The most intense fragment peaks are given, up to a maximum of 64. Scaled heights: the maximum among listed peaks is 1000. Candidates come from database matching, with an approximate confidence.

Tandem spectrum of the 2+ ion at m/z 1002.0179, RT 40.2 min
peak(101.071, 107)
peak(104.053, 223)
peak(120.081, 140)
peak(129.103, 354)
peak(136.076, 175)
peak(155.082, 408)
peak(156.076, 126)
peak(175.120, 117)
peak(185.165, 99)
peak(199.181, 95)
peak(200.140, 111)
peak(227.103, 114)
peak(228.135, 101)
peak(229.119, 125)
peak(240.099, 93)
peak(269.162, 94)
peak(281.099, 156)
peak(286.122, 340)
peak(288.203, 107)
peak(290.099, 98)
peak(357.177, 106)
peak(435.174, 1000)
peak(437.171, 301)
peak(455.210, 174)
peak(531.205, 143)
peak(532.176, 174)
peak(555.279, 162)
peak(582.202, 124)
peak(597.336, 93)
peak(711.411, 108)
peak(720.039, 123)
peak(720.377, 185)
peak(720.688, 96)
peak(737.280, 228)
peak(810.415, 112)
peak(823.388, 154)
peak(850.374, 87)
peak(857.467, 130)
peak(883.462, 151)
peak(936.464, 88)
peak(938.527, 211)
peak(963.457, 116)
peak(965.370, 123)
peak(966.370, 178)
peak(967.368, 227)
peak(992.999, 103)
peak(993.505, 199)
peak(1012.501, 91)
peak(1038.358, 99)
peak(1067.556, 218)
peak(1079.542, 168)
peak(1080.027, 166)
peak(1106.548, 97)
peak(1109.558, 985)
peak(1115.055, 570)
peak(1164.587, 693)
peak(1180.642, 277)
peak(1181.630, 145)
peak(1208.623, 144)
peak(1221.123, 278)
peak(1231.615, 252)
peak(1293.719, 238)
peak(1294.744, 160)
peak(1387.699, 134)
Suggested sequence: SSDYEKLLEKMYVELR (0.50); alternatively SSDYEKILEKMYVELR (0.50)
Marked peaks for the leading candidate:
peak(101.071, 107) = none
peak(104.053, 223) = Imm-M
peak(120.081, 140) = none
peak(129.103, 354) = none
peak(136.076, 175) = Imm-Y
peak(155.082, 408) = none
peak(156.076, 126) = none
peak(175.120, 117) = y1
peak(185.165, 99) = none
peak(199.181, 95) = none
peak(200.140, 111) = none
peak(227.103, 114) = none
peak(228.135, 101) = none
peak(229.119, 125) = none
peak(240.099, 93) = none
peak(269.162, 94) = none
peak(281.099, 156) = none
peak(286.122, 340) = none
peak(288.203, 107) = y2
peak(290.099, 98) = b3
peak(357.177, 106) = none
peak(435.174, 1000) = none
peak(437.171, 301) = none
peak(455.210, 174) = none
peak(531.205, 143) = none
peak(532.176, 174) = none
peak(555.279, 162) = none
peak(582.202, 124) = b5
peak(597.336, 93) = none
peak(711.411, 108) = y11(2+)
peak(720.039, 123) = none
peak(720.377, 185) = none
peak(720.688, 96) = none
peak(737.280, 228) = none
peak(810.415, 112) = y6
peak(823.388, 154) = b7
peak(850.374, 87) = none
peak(857.467, 130) = y13(2+)
peak(883.462, 151) = none
peak(936.464, 88) = b8
peak(938.527, 211) = y7
peak(963.457, 116) = none
peak(965.370, 123) = none
peak(966.370, 178) = none
peak(967.368, 227) = none
peak(992.999, 103) = parent-H2O(2+)
peak(993.505, 199) = parent-NH3(2+)
peak(1012.501, 91) = none
peak(1038.358, 99) = none
peak(1067.556, 218) = y8
peak(1079.542, 168) = none
peak(1080.027, 166) = none
peak(1106.548, 97) = none
peak(1109.558, 985) = none
peak(1115.055, 570) = none
peak(1164.587, 693) = none
peak(1180.642, 277) = y9
peak(1181.630, 145) = none
peak(1208.623, 144) = none
peak(1221.123, 278) = none
peak(1231.615, 252) = none
peak(1293.719, 238) = y10
peak(1294.744, 160) = none
peak(1387.699, 134) = none

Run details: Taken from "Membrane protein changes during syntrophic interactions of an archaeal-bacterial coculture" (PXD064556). Organisms in this study: Nitratidesulfovibrio vulgaris str. Hildenborough and Methanococcus maripaludis S2. The sample: treatment: monoculture; material: whole cells; medium: CCMA medium, anaerobic, 37 °C; time: stationary phase. Digestion enzyme: trypsin. The measurements used Orbitrap Exploris 480 as the mass spectrometer and HCD for fragmentation.